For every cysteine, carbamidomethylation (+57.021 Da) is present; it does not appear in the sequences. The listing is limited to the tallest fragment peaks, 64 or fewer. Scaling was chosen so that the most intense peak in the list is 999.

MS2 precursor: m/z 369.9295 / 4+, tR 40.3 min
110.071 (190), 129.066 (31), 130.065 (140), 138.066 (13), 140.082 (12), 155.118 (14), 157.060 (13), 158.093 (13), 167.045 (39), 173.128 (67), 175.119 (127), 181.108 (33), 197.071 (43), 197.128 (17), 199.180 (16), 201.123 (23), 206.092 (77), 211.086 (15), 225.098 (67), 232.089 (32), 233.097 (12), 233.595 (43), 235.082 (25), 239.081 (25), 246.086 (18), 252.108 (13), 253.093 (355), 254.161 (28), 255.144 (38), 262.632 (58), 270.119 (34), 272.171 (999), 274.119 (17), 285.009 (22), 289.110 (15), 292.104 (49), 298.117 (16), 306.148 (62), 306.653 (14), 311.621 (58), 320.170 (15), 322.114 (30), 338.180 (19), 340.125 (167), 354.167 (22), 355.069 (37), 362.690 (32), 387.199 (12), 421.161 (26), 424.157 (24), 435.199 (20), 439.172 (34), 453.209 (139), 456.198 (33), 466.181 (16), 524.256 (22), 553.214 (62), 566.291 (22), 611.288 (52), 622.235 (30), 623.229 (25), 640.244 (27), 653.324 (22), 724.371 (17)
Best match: HDWNSLLSHDPR
Match confidence: almost certain, 99%
Other candidates: -
Chemical formula: C64H93N21O20
Calculated mass: 1475.6906 Da
Share of listed intensity explained: 74%
Backbone bonds with an ion: 10 of 11
Source protein: FAD-dependent oxidoreductase domain-containing protein 2 (FOXRED2, Q8IWF2)
Organism: Homo sapiens
Order not shown by the fragments: H1-D2
Ion assignments:
m/z 175.119: y1
m/z 272.171: y2
m/z 387.199: y3
m/z 524.256: y4
m/z 262.632: y4++
m/z 611.288: y5
m/z 306.148: y5++
m/z 724.371: y6
m/z 362.690: y6++
m/z 253.093: b2
m/z 439.172: b3
m/z 553.214: b4
m/z 640.244: b5
m/z 158.093: y1-NH3
m/z 254.161: y2-H2O
m/z 255.144: y2-NH3
m/z 235.082: b2-H2O
m/z 421.161: b3-H2O
m/z 211.086: b3-H2O++
m/z 622.235: b5-H2O
m/z 311.621: b5-H2O++
m/z 225.098: a2
m/z 173.128: int SL-CO
m/z 201.123: int SL
m/z 320.170: int LSH-H2O
m/z 322.114: int SHD-H2O
m/z 338.180: int LSH
m/z 340.125: int SHD
m/z 453.209: int LSHD
m/z 110.071: imm(H)

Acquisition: Source organism: Homo sapiens. The protein sample was treated with trypsin for digestion. Fragmentation method: HCD.